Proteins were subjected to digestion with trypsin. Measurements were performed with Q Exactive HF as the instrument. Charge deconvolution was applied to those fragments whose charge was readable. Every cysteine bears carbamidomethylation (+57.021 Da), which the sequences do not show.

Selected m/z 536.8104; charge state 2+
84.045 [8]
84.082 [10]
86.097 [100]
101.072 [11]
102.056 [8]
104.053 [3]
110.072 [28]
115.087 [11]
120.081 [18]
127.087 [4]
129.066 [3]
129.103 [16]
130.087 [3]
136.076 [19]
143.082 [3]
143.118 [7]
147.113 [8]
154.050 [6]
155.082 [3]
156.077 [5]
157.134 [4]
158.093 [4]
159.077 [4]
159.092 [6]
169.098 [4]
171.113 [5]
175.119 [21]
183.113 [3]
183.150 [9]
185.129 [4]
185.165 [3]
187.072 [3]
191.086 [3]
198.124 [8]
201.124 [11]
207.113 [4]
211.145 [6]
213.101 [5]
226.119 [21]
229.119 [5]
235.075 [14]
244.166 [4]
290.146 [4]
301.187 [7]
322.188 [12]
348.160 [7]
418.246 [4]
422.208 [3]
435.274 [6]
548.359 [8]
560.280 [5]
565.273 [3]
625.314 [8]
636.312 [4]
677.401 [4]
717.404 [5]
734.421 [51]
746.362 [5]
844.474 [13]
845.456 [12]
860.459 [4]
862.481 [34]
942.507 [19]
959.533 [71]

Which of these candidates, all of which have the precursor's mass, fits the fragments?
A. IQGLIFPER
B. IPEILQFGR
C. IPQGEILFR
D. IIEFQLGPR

Answer: C (IPQGEILFR).

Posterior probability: 99%
Fragment annotation:
* 86.097 = imm L/I
* 959.533 = y8
* 734.421 = y6
* 862.481 = y7
* 175.119 = y1
* 226.119 = int PQ
* 942.507 = y8-NH3
* 120.081 = imm F
* 844.474 = y7-H2O
* 322.188 = y2
* 845.456 = y7-NH3
* 101.072 = imm Q
* 183.150 = a2
* 84.045 = imm E-H2O
* 548.359 = y4
* 102.056 = imm E
* 198.124 = int PQ-CO
* 435.274 = y3
* 211.145 = b2
* 418.246 = y3-NH3
* 159.077 = int GE-CO
* 158.093 = y1-NH3
* 677.401 = y5
* 187.072 = int GE